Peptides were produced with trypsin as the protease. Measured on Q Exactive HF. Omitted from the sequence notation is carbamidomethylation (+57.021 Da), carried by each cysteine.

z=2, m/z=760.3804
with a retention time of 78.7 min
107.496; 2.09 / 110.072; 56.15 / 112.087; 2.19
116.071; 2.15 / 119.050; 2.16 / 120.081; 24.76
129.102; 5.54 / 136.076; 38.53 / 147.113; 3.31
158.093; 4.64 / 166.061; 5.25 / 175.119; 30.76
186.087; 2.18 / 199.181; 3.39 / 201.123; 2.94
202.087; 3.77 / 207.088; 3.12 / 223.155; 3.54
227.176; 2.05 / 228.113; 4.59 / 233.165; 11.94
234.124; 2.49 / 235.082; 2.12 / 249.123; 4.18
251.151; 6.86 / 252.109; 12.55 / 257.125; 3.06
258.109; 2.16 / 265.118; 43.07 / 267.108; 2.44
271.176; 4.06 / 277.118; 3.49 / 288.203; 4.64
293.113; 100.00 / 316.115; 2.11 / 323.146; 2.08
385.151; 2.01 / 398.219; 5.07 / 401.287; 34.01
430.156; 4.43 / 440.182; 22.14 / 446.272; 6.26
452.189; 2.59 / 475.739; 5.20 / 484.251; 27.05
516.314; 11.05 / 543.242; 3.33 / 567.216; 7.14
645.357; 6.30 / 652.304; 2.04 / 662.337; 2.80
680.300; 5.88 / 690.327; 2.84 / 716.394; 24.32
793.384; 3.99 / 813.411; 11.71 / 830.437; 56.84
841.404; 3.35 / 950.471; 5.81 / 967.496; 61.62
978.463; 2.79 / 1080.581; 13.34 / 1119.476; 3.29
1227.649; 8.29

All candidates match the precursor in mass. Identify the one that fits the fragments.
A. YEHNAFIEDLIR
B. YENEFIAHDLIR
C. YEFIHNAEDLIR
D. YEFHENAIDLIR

C, i.e. YEFIHNAEDLIR. Tally of matched b and y ions: 8 for A, 7 for B, 15 for C and 9 for D.

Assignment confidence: very strong, 99%
Fragment assignments: {"110.072": "Imm-H", "112.087": "Imm-R-17", "120.081": "Imm-F", "136.076": "Imm-Y", "158.093": "y1-17", "175.119": "y1", "186.087": "internal NA", "199.181": "internal LI-28", "223.155": "internal IH-28", "227.176": "internal LI", "249.123": "internal EF-28", "251.151": "internal IH", "252.109": "internal HN", "265.118": "a2", "271.176": "y2-17", "277.118": "internal EF", "288.203": "y2", "293.113": "b2", "316.115": "internal AED", "323.146": "internal HNA", "398.219": "internal FIH", "401.287": "y3", "430.156": "internal NAED", "440.182": "b3", "452.189": "internal HNAE", "475.739": "y8-17^2+", "484.251": "y8^2+", "516.314": "y4", "645.357": "y5", "690.327": "b5", "716.394": "y6", "813.411": "y7-17", "830.437": "y7", "950.471": "y8-17", "967.496": "y8", "1080.581": "y9", "1119.476": "b9", "1227.649": "y10"}